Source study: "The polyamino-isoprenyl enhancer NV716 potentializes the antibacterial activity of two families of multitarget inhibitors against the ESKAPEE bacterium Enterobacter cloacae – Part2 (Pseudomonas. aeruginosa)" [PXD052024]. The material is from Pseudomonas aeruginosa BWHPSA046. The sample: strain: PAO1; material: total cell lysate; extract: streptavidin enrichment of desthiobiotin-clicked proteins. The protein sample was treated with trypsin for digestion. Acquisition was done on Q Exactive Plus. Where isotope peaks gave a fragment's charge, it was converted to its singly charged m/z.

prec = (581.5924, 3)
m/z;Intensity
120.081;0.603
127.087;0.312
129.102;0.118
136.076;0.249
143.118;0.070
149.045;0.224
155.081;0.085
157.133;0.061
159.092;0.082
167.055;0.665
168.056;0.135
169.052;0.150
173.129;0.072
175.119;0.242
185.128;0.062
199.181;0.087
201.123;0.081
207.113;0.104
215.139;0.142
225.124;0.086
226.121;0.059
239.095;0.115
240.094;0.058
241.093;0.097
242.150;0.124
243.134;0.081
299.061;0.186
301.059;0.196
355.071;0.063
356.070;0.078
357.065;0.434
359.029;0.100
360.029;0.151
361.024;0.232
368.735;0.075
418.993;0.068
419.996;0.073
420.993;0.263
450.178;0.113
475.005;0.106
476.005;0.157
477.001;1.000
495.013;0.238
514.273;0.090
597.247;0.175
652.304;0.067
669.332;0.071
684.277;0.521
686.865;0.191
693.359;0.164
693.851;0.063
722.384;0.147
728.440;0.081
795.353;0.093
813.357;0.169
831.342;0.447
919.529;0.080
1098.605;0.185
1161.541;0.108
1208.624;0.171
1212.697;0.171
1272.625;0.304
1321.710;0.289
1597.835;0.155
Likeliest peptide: AAM[Oxidation]H[Carbamidomethyl]LDTVFSFC[Carbamidomethyl]DR
Confidence: 0.20
Could also be: AAM[Oxidation]HLD[Carbamidomethyl]TVFSFC[Carbamidomethyl]DR (0.10); [Carbamidomethyl]-AAM[Oxidation]HLDTVFSFC[Carbamidomethyl]DR (0.10)
The peaks do not settle the modification site.
Precursor neutral mass: 1741.755 Da
Marked peaks under the best match: 120.081 [Imm-F], 684.277 [y5], 831.342 [y6], 175.119 [y1], 597.247 [y4], 813.357 [b7], 450.178 [y3], 795.353 [b7-H2O], 226.121 [b3-CH4SO]